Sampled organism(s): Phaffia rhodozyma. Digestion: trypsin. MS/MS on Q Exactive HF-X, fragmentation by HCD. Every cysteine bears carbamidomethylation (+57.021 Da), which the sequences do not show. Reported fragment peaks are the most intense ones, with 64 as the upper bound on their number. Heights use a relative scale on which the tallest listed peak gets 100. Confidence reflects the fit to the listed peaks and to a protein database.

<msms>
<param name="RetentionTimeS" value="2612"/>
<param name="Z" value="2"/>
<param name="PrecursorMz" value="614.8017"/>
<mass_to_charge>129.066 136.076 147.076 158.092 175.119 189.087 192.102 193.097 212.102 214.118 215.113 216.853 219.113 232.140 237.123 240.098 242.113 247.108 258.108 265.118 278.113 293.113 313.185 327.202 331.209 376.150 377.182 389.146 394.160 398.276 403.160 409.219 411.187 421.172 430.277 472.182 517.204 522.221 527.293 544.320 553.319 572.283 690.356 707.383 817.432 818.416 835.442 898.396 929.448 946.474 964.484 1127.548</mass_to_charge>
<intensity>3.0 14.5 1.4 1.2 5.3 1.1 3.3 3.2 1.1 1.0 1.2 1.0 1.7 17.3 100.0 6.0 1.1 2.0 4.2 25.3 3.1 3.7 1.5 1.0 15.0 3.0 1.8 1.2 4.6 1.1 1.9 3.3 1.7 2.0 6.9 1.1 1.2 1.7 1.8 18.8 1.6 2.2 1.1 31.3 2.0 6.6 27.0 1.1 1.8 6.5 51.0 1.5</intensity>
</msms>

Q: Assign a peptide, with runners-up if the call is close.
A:
- TYEQYNVVGR (firm, 99%)

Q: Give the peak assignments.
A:
136.076,imm Y
158.092,y(1)-NH3
175.119,y(1)
214.118,int(NV)
215.113,y(2)-NH3
232.140,y(2)
237.123,a(2)
240.098,int(EQ-H2O)
247.108,b(2)-H2O
258.108,int(EQ)
265.118,b(2)
278.113,int(YN)
293.113,int(YE)
313.185,int(NVV)
331.209,y(3)
376.150,b(3)-H2O
377.182,int(YNV)
394.160,b(3)
403.160,int(YEQ-H2O)
421.172,int(YEQ)
430.277,y(4)
522.221,b(4)
527.293,y(5)-NH3
544.320,y(5)
690.356,y(6)-NH3
707.383,y(6)
818.416,y(7)-NH3
835.442,y(7)
898.396,b(7)
946.474,y(8)-H2O
964.484,y(8)
1127.548,y(9)

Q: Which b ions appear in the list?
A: b2, b3, b4 and b7.

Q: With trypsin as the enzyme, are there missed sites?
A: No, none.